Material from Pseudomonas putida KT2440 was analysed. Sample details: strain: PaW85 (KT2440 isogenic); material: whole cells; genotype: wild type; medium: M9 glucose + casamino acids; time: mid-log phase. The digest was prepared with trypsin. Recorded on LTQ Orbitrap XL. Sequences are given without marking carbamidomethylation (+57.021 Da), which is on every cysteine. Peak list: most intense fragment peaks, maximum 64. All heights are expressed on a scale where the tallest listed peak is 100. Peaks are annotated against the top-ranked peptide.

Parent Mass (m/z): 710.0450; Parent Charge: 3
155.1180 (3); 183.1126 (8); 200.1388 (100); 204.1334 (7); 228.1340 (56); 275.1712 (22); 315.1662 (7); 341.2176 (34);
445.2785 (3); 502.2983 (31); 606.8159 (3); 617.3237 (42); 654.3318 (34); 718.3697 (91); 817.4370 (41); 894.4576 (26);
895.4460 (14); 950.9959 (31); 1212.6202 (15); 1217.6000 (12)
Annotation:
a2	200.1388
y8	718.3697
b2	228.1340
y7	617.3237
y9	817.4370
b3	341.2176
y6	502.2983
y19^2	950.9959
y18^2	894.4576
y3	275.1712
b11	1212.6202
y13	1217.6000
y2	204.1334
int(LSN)	315.1662
b11^2	606.8159
y5	445.2785
First choice: NLLSNLQKGDEVVTN[+0.9840]GGIAGK (confidence 0.99)
Modifications: deamidation on N15
Calculated mass: 2127.1172 Da
Cleavages seen: 11 of 20
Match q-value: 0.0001
Taxon: Pseudomonas putida
Observed mass: 2127.113 Da